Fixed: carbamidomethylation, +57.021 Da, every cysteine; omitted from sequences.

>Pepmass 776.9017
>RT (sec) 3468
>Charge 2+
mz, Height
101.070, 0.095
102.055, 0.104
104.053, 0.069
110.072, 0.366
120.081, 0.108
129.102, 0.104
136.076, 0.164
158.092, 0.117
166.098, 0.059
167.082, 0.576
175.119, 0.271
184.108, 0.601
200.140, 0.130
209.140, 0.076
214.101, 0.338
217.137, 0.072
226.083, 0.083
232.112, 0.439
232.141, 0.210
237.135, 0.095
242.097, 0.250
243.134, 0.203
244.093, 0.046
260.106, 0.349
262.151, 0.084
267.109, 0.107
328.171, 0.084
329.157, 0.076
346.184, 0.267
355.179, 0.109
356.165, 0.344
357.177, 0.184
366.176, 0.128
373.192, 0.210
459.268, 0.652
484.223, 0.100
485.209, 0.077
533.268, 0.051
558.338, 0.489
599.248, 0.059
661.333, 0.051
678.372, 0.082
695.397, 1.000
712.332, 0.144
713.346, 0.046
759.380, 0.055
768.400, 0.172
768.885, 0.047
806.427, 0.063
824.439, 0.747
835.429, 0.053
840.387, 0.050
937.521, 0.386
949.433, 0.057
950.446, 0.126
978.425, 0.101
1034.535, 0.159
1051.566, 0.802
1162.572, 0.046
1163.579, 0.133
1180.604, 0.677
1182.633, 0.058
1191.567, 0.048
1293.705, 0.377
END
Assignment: QMLENLEHVLNGR (confidence 99%)
Molecular formula: C65H109N21O21S
Error: +3.9 ppm
Backbone bonds with an ion: 11 of 12
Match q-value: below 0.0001
Protein: FprA family A-type flavoprotein (FUT82_13570, A0A0B7GWN0)
Neutral mass: 1551.789 Da
Assigned peaks: 101.070 a_1, 102.055 E immonium, 104.053 M immonium, 110.072 H immonium, 158.092 y_1-NH3, 175.119 y_1, 209.140 int HV-CO, 226.083 int EN-H2O, 232.112 a_2, 232.141 y_2, 237.135 int HV, 242.097 b_2-H2O, 243.134 int LE, 244.093 int EN, 260.106 b_2, 267.109 int EH, 328.171 y_3-H2O, 329.157 y_3-NH3, 346.184 y_3, 355.179 b_3-H2O, 356.165 b_3-NH3, 357.177 int LEN, 366.176 int EHV, 373.192 b_3, 459.268 y_4, 484.223 b_4-H2O, 485.209 b_4-NH3, 558.338 y_5, 599.248 b_5-NH3, 661.333 b_11++, 678.372 y_6-NH3, 695.397 y_6, 712.332 b_6-NH3, 806.427 y_7-H2O, 824.439 y_7, 840.387 b_7-H2O, 937.521 y_8, 1034.535 y_9-NH3, 1051.566 y_9, 1163.579 y_10-NH3, 1180.604 y_10, 1293.705 y_11

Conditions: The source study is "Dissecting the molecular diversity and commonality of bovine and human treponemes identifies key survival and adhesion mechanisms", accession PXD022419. Sample details: material: cell pellet. Peptides were produced with trypsin as the protease. The spectra were recorded on Q Exactive.